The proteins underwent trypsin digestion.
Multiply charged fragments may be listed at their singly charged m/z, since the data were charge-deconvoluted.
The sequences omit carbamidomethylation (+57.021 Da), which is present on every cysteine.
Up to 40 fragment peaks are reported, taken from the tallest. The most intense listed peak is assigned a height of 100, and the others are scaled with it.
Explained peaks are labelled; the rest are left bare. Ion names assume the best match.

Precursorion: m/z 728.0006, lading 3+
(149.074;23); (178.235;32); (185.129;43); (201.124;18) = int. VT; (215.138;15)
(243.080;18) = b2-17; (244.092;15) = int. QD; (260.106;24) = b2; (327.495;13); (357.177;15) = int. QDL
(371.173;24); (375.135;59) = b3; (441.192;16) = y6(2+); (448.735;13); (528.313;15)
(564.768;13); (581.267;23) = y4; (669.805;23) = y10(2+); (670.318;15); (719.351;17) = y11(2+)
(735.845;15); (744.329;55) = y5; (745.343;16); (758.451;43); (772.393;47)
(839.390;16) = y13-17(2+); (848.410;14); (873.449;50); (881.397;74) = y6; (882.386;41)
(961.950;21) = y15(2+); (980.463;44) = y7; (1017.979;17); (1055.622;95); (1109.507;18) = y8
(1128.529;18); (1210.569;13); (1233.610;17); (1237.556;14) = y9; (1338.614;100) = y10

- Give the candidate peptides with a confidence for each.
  {"MQDLQEVTQEVHYENYR": 0.99}